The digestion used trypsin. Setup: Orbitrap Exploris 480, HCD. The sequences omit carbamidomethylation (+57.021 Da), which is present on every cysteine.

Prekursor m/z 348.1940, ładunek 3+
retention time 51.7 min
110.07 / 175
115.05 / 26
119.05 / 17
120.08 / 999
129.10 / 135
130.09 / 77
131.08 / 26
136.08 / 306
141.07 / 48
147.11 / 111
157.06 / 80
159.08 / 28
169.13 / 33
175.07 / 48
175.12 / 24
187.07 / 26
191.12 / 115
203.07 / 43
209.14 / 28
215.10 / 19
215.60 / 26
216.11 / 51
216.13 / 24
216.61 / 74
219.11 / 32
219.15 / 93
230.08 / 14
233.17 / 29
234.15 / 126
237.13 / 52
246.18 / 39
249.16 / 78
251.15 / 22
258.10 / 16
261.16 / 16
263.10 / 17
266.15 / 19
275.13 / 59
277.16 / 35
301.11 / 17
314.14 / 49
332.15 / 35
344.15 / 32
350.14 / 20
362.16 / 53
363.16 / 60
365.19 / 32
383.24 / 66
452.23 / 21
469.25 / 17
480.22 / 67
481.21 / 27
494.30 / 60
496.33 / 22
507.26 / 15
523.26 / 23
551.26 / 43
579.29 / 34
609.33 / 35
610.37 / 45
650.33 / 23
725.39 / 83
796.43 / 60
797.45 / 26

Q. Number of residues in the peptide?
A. Residue count: 9.

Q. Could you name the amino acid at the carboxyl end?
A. The residue is lysine (K).

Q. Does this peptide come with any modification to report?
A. Modifications to report: none.

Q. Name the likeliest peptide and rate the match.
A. VFADNLHVK (confident, 99%)

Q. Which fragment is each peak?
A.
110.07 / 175 immonium H
115.05 / 26 unassigned
119.05 / 17 unassigned
120.08 / 999 immonium F
129.10 / 135 y1-H2O
130.09 / 77 y1-NH3
131.08 / 26 unassigned
136.08 / 306 unassigned
141.07 / 48 unassigned
147.11 / 111 y1
157.06 / 80 unassigned
159.08 / 28 internal-AD-CO
169.13 / 33 unassigned
175.07 / 48 unassigned
175.12 / 24 unassigned
187.07 / 26 internal-AD
191.12 / 115 internal-FA-CO
203.07 / 43 unassigned
209.14 / 28 internal-HV-CO
215.10 / 19 unassigned
215.60 / 26 unassigned
216.11 / 51 unassigned
216.13 / 24 unassigned
216.61 / 74 unassigned
219.11 / 32 internal-FA
219.15 / 93 a2
230.08 / 14 internal-DN
233.17 / 29 unassigned
234.15 / 126 unassigned
237.13 / 52 internal-HV
246.18 / 39 y2
249.16 / 78 unassigned
251.15 / 22 internal-LH
258.10 / 16 unassigned
261.16 / 16 unassigned
263.10 / 17 unassigned
266.15 / 19 y7+++
275.13 / 59 unassigned
277.16 / 35 unassigned
301.11 / 17 internal-ADN
314.14 / 49 unassigned
332.15 / 35 unassigned
344.15 / 32 unassigned
350.14 / 20 unassigned
362.16 / 53 unassigned
363.16 / 60 unassigned
365.19 / 32 internal-NLH
383.24 / 66 y3
452.23 / 21 unassigned
469.25 / 17 unassigned
480.22 / 67 internal-DNLH
481.21 / 27 unassigned
494.30 / 60 unassigned
496.33 / 22 y4
507.26 / 15 unassigned
523.26 / 23 unassigned
551.26 / 43 unassigned
579.29 / 34 unassigned
609.33 / 35 unassigned
610.37 / 45 y5
650.33 / 23 unassigned
725.39 / 83 y6
796.43 / 60 y7
797.45 / 26 unassigned